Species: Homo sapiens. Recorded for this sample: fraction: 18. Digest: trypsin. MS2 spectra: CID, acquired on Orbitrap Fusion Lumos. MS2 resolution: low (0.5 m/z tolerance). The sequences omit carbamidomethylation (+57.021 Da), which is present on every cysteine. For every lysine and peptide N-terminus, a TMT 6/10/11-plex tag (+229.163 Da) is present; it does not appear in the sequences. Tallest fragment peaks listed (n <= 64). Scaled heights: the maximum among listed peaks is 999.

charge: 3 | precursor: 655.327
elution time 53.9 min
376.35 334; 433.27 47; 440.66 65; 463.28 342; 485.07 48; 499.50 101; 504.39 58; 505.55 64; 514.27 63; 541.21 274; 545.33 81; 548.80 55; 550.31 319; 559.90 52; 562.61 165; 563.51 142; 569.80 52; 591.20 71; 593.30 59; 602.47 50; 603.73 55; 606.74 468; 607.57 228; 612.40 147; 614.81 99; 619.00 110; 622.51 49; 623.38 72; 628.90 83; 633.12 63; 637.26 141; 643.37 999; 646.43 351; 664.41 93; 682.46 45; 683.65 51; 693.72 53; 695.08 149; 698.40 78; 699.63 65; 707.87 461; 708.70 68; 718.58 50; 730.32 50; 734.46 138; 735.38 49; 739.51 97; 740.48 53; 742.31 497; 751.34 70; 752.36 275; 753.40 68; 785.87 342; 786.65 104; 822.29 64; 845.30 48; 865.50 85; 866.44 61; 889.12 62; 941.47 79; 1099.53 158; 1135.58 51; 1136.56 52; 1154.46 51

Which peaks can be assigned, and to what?
b12-H2O^2+ = 742.31 | b9^2+ = 606.74 | b11^2+ = 707.87 | b13-H2O^2+ = 785.87 | y2 = 463.28 | y1 or a2 = 376.35 | y3 = 550.31 | y5 = 752.36 | b8-H2O^2+ = 541.21 | b8 = 1099.53 | y4 = 637.26 | y5-H2O = 734.46 | b10^2+ = 664.41 | y6 = 865.50 | b6 = 941.47 | b4 = 698.40 | b12^2+ = 751.34 | y5 isotope = 753.40 | y6 isotope = 866.44 | y9^2+ = 569.80 | y6^2+ = 433.27

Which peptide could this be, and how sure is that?
1) SSYMQDSAIDSSSK (99%)

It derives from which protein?
Tyrosine-protein phosphatase non-receptor type 13 (PTPN13, Q12923), residues 1203 to 1216.

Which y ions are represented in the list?
y2, y3, y4, y5, y6 and y9.

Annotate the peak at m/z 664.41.
The peak at m/z 664.41 is assigned to b10^2+, which represents the first 10 residues (SSYMQDSAID), charge 2+.